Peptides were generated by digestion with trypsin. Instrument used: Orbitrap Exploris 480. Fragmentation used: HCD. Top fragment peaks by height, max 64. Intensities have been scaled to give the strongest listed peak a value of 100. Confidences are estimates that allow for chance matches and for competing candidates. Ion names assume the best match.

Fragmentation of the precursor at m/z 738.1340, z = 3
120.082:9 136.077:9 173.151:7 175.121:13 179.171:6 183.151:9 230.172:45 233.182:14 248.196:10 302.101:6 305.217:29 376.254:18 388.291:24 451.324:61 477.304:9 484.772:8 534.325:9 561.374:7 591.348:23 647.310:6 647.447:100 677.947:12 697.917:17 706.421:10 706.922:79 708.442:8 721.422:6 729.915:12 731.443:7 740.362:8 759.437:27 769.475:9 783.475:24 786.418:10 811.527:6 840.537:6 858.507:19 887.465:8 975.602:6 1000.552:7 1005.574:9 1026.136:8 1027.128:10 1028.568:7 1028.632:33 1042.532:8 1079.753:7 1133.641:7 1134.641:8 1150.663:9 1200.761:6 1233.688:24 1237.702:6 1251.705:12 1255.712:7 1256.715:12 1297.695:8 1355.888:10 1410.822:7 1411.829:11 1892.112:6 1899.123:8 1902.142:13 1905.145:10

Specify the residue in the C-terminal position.
Residue: lysine (K).

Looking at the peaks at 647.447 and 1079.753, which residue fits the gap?
gap=432.306; residue=lysine (K) with a TMTpro tag; residue mass=432.302

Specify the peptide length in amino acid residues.
Residues: 13.

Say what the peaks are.
y1	451.324
y3	647.447
y4	1079.753
y6²⁺	677.947
y9²⁺	811.527
b1	376.254
b2	477.304
b3	534.325
b4	591.348
b6	759.437
b7	858.507
b8	1005.574
b9	1133.641
b10²⁺	783.475
a6	731.443
FQK(+304.21) internal	708.442
PAVFQK(+304.21) internal	975.602
imm. F	120.082
whole tag	305.217
b9 M+1	1134.641

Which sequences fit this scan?
(+304.21)-ATGGPAVFQK(+304.21)PVK(+304.21)
Reliability: firm

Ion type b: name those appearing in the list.
b1, b2, b3, b4, b6, b7, b8, b9 and b10.

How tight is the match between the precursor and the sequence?
The error is +10.9 ppm relative to the theoretical m/z of 738.1260.

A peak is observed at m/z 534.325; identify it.
m/z 534.325 is labelled b3, which refers to the first 3 residues (ATG), charge 1+.